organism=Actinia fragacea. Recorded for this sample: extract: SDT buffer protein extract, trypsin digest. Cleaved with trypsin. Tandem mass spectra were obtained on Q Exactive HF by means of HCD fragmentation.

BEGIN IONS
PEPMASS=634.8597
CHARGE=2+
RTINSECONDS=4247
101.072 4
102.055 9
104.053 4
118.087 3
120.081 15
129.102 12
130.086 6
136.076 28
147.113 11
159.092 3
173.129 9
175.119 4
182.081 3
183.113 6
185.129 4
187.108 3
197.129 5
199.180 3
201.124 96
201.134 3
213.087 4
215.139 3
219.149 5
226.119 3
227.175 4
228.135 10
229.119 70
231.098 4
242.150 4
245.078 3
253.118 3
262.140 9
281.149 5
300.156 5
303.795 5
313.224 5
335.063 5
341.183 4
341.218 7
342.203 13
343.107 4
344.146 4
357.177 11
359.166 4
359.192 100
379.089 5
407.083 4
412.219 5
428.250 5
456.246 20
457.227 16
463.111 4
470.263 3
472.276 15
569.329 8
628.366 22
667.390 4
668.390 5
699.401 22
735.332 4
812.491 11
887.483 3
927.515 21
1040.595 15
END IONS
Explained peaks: 359.192 (y3); 201.124 (a2); 229.119 (b2); 699.401 (y7); 628.366 (y6); 927.515 (y9); 457.227 (b4); 472.276 (y4); 1040.595 (y10); 342.203 (b3); 129.102 (y1-H2O); 357.177 (internal DIAG); 147.113 (y1); 812.491 (y8); 228.135 (internal AGV); 262.140 (y2); 341.218 (internal IAGV); 130.086 (y1-NH3); 300.156 (internal DIA); 185.129 (internal IA); 227.175 (internal II); 242.150 (internal IAG); 341.183 (y3-H2O); 213.087 (internal PD); 199.180 (internal II-CO)
Call: DIIDIAGVIPDK 0.99
Mods: none
Calculated mass: 1267.7024 Da
Intensity explained: 69%
Source protein: Replication factor C subunit 4 (LOC116294099, A0A6P8HPC8)
Order not fixed by the main ion series: D1-I2, G7-V8